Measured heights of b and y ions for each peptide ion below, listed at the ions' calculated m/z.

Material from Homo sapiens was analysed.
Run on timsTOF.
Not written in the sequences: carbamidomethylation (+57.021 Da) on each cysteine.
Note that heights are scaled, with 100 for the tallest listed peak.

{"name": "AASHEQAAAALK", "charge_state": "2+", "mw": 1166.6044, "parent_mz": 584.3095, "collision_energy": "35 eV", "mz": [260.197, 331.234, 544.345, 624.274, 672.404, 695.311, 766.348, 801.446, 837.385, 908.422, 1021.506], "intensity": [100, 66, 35, 92, 39, 53, 45, 46, 33, 8, 48], "label": ["y(2)", "y(3)", "y(6)", "b(6)", "y(7)", "b(7)", "b(8)", "y(8)", "b(9)", "b(10)", "b(11)"]}

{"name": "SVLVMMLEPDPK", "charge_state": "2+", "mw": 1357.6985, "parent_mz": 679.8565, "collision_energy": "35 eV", "mz": [244.166, 300.192, 456.245, 661.341, 698.372, 829.412, 960.453, 1059.521], "intensity": [96, 75, 75, 100, 63, 65, 45, 60], "label": ["y(2)", "b(3)", "y(4)", "b(6)", "y(6)", "y(7)", "y(8)", "y(9)"]}

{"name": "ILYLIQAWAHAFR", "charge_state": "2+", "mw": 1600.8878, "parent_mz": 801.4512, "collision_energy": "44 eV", "mz": [322.187, 390.239, 393.224, 503.323, 530.283, 601.320, 616.407, 744.465, 787.400, 815.503, 858.437, 986.495, 1001.582, 1072.619, 1099.580, 1212.664, 1375.727], "intensity": [31, 54, 4, 100, 38, 29, 23, 4, 55, 20, 83, 42, 5, 18, 28, 40, 21], "label": ["y(2)", "b(3)", "y(3)", "b(4)", "y(4)", "y(5)", "b(5)", "b(6)", "y(6)", "b(7)", "y(7)", "y(8)", "b(8)", "b(9)", "y(9)", "y(10)", "y(11)"]}

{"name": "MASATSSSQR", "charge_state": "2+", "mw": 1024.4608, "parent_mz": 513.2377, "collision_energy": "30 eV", "mz": [390.210, 477.242, 564.274, 665.321, 736.358, 823.390, 894.428], "intensity": [54, 63, 46, 100, 18, 68, 84], "label": ["y(3)", "y(4)", "y(5)", "y(6)", "y(7)", "y(8)", "y(9)"]}

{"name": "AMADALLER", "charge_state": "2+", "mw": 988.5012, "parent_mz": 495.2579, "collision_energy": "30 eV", "mz": [203.085, 274.122, 304.162, 417.246, 460.186, 530.330, 601.367, 716.394, 787.431, 918.471], "intensity": [9, 14, 12, 23, 9, 42, 54, 36, 100, 9], "label": ["b(2)", "b(3)", "y(2)", "y(3)", "b(5)", "y(4)", "y(5)", "y(6)", "y(7)", "y(8)"]}

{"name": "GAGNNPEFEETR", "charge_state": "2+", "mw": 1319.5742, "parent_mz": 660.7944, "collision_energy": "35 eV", "mz": [276.167, 300.130, 405.209, 414.173, 534.252, 640.269, 681.320, 810.363, 907.416, 1021.458], "intensity": [41, 59, 23, 30, 36, 50, 26, 23, 100, 60], "label": ["y(2)", "b(4)", "y(3)", "b(5)", "y(4)", "b(7)", "y(5)", "y(6)", "y(7)", "y(8)"]}

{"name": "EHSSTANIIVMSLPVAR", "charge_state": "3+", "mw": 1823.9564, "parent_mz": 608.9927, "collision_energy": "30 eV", "mz": [364.154, 420.696, 442.277, 477.238, 526.772, 555.361, 613.258, 642.379, 642.393, 727.301, 773.434, 840.385, 872.502, 953.469, 985.586], "intensity": [69, 100, 84, 42, 88, 93, 35, 76, 61, 71, 100, 44, 58, 41, 22], "label": ["b(7)(2+)", "b(8)(2+)", "y(4)", "b(9)(2+)", "b(10)(2+)", "y(5)", "b(6)", "y(12)(2+)", "y(6)", "b(7)", "y(7)", "b(8)", "y(8)", "b(9)", "y(9)"]}

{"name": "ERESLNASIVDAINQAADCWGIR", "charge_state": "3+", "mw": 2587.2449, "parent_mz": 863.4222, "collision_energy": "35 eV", "mz": [595.772, 643.323, 687.833, 729.353, 806.361, 877.398, 887.422, 948.436, 1000.506, 1076.494, 1099.574, 1190.537, 1285.638, 1398.722], "intensity": [55, 47, 43, 30, 42, 59, 59, 100, 37, 6, 13, 36, 13, 38], "label": ["y(10)(2+)", "b(12)(2+)", "y(12)(2+)", "b(6)", "y(6)", "y(7)", "b(8)", "y(8)", "b(9)", "y(9)", "b(10)", "y(10)", "b(12)", "b(13)"]}

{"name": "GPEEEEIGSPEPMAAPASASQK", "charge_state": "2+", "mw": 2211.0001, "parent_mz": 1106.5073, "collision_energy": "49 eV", "mz": [275.171, 284.124, 413.167, 520.273, 671.252, 688.362, 759.400, 784.336, 830.437, 841.357, 928.389, 1058.530, 1154.485, 1251.538, 1284.625, 1371.657, 1428.679, 1524.652], "intensity": [82, 96, 81, 61, 61, 75, 59, 98, 62, 23, 67, 52, 56, 59, 100, 46, 45, 37], "label": ["y(2)", "b(3)", "b(4)", "y(5)", "b(6)", "y(7)", "y(8)", "b(7)", "y(9)", "b(8)", "b(9)", "y(11)", "b(11)", "b(12)", "y(13)", "y(14)", "y(15)", "b(15)"]}

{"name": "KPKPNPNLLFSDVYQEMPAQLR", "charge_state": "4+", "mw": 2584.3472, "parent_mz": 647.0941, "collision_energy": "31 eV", "mz": [354.250, 416.262, 445.266, 486.750, 487.299, 501.808, 565.346, 575.343, 584.352, 662.398, 676.372, 715.392, 725.906, 776.441, 807.438, 844.435, 871.467, 889.525, 935.989, 972.493, 1135.556, 1149.678, 1351.737], "intensity": [31, 40, 35, 88, 40, 100, 61, 49, 67, 17, 57, 46, 34, 44, 41, 49, 48, 30, 26, 6, 13, 35, 5], "label": ["b(3)", "y(3)", "b(8)(2+)", "y(8)(2+)", "y(4)", "b(9)(2+)", "b(5)", "b(10)(2+)", "y(5)", "b(6)", "b(12)(2+)", "y(6)", "b(13)(2+)", "b(7)", "b(14)(2+)", "y(7)", "b(15)(2+)", "b(8)", "b(16)(2+)", "y(8)", "y(9)", "b(10)", "b(12)"]}

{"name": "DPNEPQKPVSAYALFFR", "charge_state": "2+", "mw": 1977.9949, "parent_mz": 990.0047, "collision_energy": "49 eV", "mz": [456.173, 553.225, 681.284, 809.379, 816.440, 887.477, 1005.500, 1163.569, 1170.631], "intensity": [49, 64, 73, 43, 44, 57, 40, 100, 49], "label": ["b(4)", "b(5)", "b(6)", "b(7)", "y(6)", "y(7)", "b(9)", "b(11)", "y(10)"]}

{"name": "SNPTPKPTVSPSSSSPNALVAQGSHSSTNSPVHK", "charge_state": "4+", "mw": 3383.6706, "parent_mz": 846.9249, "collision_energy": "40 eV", "mz": [400.183, 480.293, 567.325, 619.300, 684.344, 718.847, 824.924, 922.499, 965.990, 1009.506, 1009.531, 1010.521, 1053.022, 1140.054, 1180.571, 1188.581, 1367.680, 1535.756], "intensity": [17, 56, 6, 79, 67, 100, 51, 25, 40, 80, 37, 38, 36, 36, 42, 53, 16, 24], "label": ["b(4)", "y(4)", "y(5)", "y(12)(2+)", "b(14)(2+)", "y(14)(2+)", "y(16)(2+)", "b(9)", "y(19)(2+)", "y(20)(2+)", "b(10)", "b(21)(2+)", "y(21)(2+)", "y(23)(2+)", "y(11)", "y(24)(2+)", "b(14)", "y(15)"]}